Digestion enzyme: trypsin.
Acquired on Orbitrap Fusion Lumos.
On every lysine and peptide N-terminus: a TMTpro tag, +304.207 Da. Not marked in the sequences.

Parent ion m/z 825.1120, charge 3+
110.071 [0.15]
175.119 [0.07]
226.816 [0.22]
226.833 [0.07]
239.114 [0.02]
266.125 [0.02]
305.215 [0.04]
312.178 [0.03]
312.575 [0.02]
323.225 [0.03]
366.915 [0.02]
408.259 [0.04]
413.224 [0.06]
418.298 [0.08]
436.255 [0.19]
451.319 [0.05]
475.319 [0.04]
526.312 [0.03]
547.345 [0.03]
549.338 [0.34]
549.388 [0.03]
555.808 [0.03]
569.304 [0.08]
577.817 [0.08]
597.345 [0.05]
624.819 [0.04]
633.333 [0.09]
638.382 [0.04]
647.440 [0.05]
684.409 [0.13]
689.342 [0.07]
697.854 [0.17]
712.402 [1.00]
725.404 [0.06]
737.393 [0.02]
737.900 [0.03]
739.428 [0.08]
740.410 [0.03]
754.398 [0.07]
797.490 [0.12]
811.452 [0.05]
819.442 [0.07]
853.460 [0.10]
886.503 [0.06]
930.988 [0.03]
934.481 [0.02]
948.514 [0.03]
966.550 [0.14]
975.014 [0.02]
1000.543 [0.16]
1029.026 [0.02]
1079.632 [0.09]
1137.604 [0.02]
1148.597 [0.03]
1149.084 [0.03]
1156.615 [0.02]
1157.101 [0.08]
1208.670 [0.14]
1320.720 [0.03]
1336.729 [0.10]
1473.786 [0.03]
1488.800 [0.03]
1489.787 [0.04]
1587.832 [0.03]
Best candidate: LGYTFNHQELLQQALTHR (confidence 0.99)
Elemental formula: C105[13C]7H174N30[15N]2O31 | Share of listed intensity explained: 45% | Backbone bonds with an ion: 17 of 17 | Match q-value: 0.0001 | Measured neutral mass: 2472.314 Da | Order not shown by the fragments: none
Identified fragments: b9++ 697.854 | b6 1000.543 | Imm-H 110.071 | y10 1208.670 | y8 966.550 | y7 853.460 | y11 1336.729 | b8++ 633.333 | y9 1079.632 | b4 739.428 | b1 418.298 | b7++ 569.304 | b9-NH3++ 689.342 | precursor-NH3+++ 819.442 | y1 175.119 | b10++ 754.398 | y6 725.404 | b5 886.503 | y3 413.224 | y5 597.345 | b3 638.382 | b10-H2O 1489.787 | b8-NH3++ 624.819 | b2 475.319 | intact tag 305.215 | y4 526.312 | y12++ 13C 737.900 | y2 312.178 | y13 1587.832 | y12 1473.786 | y12++ 737.393 | int(HQ) 266.125 | b7 1137.604 | int(TH) 239.114